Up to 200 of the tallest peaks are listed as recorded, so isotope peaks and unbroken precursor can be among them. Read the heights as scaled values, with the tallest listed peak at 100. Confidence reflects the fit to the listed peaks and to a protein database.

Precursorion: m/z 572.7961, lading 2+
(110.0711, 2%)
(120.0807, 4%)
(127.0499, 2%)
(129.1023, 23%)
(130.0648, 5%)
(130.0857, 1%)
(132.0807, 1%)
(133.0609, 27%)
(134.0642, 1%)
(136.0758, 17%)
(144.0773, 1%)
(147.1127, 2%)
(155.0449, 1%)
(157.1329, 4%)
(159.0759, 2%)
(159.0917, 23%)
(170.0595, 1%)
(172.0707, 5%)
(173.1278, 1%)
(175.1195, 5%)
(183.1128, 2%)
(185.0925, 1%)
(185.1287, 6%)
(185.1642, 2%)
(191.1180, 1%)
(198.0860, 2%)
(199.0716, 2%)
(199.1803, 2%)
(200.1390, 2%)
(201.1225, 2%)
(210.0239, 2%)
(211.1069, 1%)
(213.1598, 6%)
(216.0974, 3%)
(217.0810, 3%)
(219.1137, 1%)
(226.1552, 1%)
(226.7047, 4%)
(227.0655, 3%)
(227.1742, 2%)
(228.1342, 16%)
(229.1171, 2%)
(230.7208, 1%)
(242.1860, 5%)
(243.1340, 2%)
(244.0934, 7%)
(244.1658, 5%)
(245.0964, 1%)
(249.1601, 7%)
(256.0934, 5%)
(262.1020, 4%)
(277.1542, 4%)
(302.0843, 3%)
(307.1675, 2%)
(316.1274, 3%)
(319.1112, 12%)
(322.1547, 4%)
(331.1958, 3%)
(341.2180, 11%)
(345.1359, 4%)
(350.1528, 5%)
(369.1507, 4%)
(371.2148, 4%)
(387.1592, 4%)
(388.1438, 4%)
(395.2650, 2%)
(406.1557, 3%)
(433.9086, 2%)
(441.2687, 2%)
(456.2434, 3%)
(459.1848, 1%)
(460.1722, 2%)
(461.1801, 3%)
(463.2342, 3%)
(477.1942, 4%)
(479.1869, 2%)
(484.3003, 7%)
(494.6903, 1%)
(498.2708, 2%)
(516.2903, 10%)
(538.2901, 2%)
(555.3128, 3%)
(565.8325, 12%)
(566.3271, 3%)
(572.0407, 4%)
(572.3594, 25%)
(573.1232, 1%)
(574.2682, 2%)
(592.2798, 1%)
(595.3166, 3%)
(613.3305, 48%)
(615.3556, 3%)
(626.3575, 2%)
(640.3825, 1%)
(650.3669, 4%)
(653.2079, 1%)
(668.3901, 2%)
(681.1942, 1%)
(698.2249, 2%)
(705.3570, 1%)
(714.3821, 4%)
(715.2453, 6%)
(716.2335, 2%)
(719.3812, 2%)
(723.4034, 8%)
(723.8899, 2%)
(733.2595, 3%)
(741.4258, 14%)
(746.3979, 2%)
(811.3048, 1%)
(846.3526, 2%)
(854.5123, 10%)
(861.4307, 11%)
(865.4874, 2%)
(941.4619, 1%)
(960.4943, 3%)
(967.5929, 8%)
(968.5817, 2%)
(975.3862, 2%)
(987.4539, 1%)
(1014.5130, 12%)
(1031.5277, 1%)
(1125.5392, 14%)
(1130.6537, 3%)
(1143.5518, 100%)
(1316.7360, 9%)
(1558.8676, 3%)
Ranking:
- LNLVDLAGSEN, 0.90
Molecular formula: C48H81N13O19 | Explained intensity: 13% | Backbone bonds with an ion: 7 of 10 | Protein: Kinesin-like protein KIF11 (KIF11, P52732) | Species: Homo sapiens | Precursor neutral mass: 1143.578 Da | Specificity: one end was not made by the enzyme | Order not fixed by the main ion series: L1-N2, V4-D5, G8-S9
Peaks accounted for: y1 133.0609 | y1 iso1 134.0642 | a2 200.1390 | b2-NH3 211.1069 | b2 228.1342 | y2-H2O 244.0934 | y2-H2O iso1 245.0964 | y2 262.1020 | b3 341.2180 | y4-H2O 388.1438 | y4 406.1557 | y5-H2O 459.1848 | y5-NH3 460.1722 | y5 477.1942 | b5-NH3 538.2901 | b5 555.3128 | b6 668.3901

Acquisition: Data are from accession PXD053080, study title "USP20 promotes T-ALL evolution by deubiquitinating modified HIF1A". Sample from Homo sapiens. The sample: material: cell lysate immunoprecipitate; genotype: USP20-Flag overexpression; treatment: anti-Flag (USP20-Flag) pull-down. For digestion, trypsin was used. Acquired on Orbitrap Exploris 480. These are deconvoluted peaks, so an ion of higher charge, the precursor included, can appear at its 1+ m/z.